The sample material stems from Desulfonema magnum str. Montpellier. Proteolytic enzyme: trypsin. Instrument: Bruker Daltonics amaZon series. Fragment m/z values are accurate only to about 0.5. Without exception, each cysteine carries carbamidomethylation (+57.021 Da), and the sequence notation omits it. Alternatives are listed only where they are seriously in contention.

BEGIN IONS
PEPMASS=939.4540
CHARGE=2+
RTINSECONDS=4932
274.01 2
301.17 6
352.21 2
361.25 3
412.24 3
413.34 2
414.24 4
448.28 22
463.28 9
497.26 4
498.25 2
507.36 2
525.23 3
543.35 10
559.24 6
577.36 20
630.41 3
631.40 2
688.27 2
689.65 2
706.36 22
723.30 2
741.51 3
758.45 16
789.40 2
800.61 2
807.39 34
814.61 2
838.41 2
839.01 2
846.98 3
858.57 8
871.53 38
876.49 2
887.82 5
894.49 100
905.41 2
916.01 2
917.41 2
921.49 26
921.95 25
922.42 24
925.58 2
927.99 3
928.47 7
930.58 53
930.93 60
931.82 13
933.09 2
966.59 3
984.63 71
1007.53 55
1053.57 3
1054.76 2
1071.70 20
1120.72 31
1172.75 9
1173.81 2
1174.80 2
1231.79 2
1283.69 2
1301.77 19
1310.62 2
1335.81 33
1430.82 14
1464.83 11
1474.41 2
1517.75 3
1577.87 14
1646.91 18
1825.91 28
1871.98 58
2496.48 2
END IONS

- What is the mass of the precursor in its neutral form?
  It comes to 1876.893 Da, via (m/z − 1.00728) × 2.

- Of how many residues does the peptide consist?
  17 residues.

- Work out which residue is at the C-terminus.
  Arginine (R)

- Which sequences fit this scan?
  GKDIESQLLSTEESEGR 99%

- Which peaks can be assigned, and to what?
  y8+: 894.49
b9+: 984.63
prec-H2O++: 930.93
y9+: 1007.53
b8+: 871.53
y7+: 807.39
y12+: 1335.81
y10+: 1120.72
y6+: 706.36
y4+: 448.28
y5+: 577.36
b10+: 1071.70
b12+: 1301.77
b15+: 1646.91
b7+: 758.45
b13+: 1430.82
y14+: 1577.87
y13+: 1464.83
b5+: 543.35
b11+: 1172.75
y5-H2O+: 559.24
b3+: 301.17
b4+: 414.24
b10-H2O+: 1053.57
y15++: 846.98
y3+: 361.25
b14+: 1517.75
b7-NH3+: 741.51
b5-H2O+: 525.23
b6+: 630.41
b9-H2O+: 966.59
b12-H2O+: 1283.69
b11+ iso1: 1173.81
y11-NH3+: 1231.79
y8-H2O+: 876.49
y7-H2O+: 789.40

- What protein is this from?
  AprB (aprB, A6YCU2), residues 97 to 113.